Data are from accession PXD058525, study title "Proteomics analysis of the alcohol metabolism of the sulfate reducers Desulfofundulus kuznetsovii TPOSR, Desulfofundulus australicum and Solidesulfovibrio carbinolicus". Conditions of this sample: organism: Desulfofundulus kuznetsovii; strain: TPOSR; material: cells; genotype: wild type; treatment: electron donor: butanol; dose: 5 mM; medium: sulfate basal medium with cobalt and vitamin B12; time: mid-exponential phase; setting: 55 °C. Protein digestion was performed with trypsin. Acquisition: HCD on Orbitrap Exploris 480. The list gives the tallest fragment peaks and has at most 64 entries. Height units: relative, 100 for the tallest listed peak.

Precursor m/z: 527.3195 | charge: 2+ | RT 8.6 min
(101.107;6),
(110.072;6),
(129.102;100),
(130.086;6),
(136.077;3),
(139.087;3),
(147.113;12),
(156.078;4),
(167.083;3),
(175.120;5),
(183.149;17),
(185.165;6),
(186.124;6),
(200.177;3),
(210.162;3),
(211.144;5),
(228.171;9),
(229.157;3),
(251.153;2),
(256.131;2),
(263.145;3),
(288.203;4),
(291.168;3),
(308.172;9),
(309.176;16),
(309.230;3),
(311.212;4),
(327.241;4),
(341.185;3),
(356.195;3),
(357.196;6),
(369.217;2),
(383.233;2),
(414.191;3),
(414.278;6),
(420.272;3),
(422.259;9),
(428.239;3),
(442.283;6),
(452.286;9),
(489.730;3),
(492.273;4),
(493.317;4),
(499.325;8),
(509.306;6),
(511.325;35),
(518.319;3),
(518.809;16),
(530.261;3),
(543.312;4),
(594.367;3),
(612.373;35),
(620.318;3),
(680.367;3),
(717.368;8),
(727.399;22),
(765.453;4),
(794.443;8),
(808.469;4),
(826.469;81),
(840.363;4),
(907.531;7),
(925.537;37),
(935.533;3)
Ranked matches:
- KVVDTPPGIK | 99%
Mods: none
Molecular formula: C48H84N12O14
Precursor mass error: +1.4 ppm
Backbone bonds with an ion: 8 of 9
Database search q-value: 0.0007
Termini: one end was not made by the enzyme
Peaks accounted for: 129.102 y(1)-H2O; 826.469 y(8); 925.537 y(9); 612.373 y(6); 511.325 y(5); 727.399 y(7); 518.809 prec-NH3^2; 147.113 y(1); 228.171 b(2); 794.443 b(8); 907.531 b(9); 101.107 a(1); 130.086 y(1)-NH3; 211.144 b(2)-NH3; 327.241 b(3); 543.312 b(5); 518.319 prec-H2O^2; 210.162 b(2)-H2O; 594.367 y(6)-H2O; 200.177 a(2); 309.230 b(3)-H2O; 369.217 b(7)^2